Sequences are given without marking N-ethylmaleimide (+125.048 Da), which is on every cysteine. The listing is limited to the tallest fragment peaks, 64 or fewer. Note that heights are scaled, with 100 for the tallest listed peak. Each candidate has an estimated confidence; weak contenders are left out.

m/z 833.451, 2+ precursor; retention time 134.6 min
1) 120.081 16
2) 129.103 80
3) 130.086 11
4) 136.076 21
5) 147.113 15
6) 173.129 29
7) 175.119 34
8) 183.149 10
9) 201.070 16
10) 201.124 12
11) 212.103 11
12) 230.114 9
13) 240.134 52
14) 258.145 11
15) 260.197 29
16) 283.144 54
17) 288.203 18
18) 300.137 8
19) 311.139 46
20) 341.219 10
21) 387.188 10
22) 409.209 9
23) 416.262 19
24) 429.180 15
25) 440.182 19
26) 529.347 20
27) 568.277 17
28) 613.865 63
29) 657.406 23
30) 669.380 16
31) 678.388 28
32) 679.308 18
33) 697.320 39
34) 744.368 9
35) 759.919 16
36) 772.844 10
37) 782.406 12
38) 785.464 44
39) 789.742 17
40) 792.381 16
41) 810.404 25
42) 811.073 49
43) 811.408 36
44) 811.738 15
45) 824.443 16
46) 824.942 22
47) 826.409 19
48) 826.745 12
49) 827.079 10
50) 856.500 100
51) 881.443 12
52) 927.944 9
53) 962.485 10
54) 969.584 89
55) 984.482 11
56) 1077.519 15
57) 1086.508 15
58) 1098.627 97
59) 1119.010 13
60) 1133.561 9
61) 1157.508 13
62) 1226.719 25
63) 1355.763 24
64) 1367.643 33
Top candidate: FYEKEIAQQLQLR (prob. 99%)
Mods: none
Elemental formula: C76H120N20O22
Share of listed intensity explained: 63%
Bonds covered: 12 of 12
Taxon: Drosophila melanogaster
Ion assignments: immonium F (120.081); immonium Y (136.076); y1 (175.119); EK-18 internal (240.134); EK internal (258.145); a2 (283.144); y2 (288.203); b2 (311.139); EKE internal (387.188); y3 (416.262); b3 (440.182); y4 (529.347); b4 (568.277); y10^2 (613.865); y5 (657.406); y11-18^2 (669.380); y11^2 (678.388); b5-18 (679.308); b5 (697.320); y12^2 (759.919); a6 (782.406); y6 (785.464); b6 (810.404); p-18^2 (824.443); p-17^2 (824.942); y7 (856.500); b7 (881.443); y8 (969.584); y9 (1098.627); y10 (1226.719); y11 (1355.763)

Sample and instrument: The sample comes from Drosophila melanogaster. Conditions of this sample: strain: S2R+; material: cells; genotype: control knockdown (lacZ dsRNA). Enzyme used for proteolysis: trypsin. Data were collected with HCD fragmentation on Q Exactive Plus.